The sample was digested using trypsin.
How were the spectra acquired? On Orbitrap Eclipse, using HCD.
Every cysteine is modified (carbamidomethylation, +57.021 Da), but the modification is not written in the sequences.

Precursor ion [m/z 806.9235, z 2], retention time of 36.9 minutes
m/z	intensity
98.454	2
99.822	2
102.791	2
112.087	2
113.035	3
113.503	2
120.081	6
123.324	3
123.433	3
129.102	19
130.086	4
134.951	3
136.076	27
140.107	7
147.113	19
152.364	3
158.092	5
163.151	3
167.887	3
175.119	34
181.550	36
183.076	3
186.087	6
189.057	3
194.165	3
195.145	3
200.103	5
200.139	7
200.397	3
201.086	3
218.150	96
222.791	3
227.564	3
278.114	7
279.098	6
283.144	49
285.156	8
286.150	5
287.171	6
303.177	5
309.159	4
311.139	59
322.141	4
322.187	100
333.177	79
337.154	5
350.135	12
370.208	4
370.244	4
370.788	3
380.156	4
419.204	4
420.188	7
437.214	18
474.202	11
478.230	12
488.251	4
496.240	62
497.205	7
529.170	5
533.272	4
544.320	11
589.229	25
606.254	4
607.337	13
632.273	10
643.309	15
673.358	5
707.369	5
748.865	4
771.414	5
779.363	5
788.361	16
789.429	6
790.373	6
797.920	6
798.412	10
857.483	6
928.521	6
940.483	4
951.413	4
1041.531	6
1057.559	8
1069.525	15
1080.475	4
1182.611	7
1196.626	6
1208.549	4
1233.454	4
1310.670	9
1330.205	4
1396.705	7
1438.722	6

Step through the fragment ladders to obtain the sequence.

Precursor (2+) at m/z 806.9235: neutral mass 1611.832 Da.

y ladder, starting at 19.018 for water plus a proton, read from the C-terminus:
y1 175.119: +156.101 = R
y2 303.177: +128.058 = Q
y4 544.320: +241.143 = a mass that would fit L/I + Q
y5 673.358: +129.038 = E
y? 857.483: +184.125 = a mass that would fit A + L/I
y? 928.521: +71.038 = A
y? 1057.559: +129.038 = E
The whole peptide (MH+) lies 555.28 above the last y ion, matching an unresolved gap

The b ions, taken from the N-terminus, build up from a proton (1.007):
b2 200.103: +199.096 = a mass that would fit A + Q
b? 940.483: +740.380 = an unresolved gap
b? 1069.525: +129.042 = E
b? 1182.611: +113.086 = L/I
b? 1310.670: +128.059 = Q
b? 1438.722: +128.052 = Q
(MH+ - H2O) less the final b ion: 156.11 = R

From b 200.103, y 1057.559 and the neutral mass: 356.18 = an unresolved gap

What the steps support is {199.096}{356.18}EA{184.125}ELQQR; they leave the rest open. Each L may be isoleucine.

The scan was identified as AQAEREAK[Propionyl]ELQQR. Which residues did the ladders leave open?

- AQ: calculated 199.096, observed 199.096
- AER: calculated 356.181, observed 356.18
- K[Propionyl]: calculated 184.121, observed 184.125
The peptide's calculated mass is 1611.833 Da.

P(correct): 0.90
Peaks accounted for: 112.09 is imm(R-17), 158.09 is y1-17, 175.12 is y1, 183.08 is b2-17, 200.10 is b2, 286.15 is y2-17, 303.18 is y2, 544.32 is y4, 607.34 is y9^2+, 673.36 is y5, 707.37 is y11^2+, 797.92 is parent-18^2+, 798.41 is parent-17^2+, 857.48 is y6, 928.52 is y7, 940.48 is b8, 1041.53 is a9, 1057.56 is y8, 1069.53 is b9, 1182.61 is b10, 1196.63 is y9-17, 1310.67 is b11, 1396.71 is y11-17, 1438.72 is b12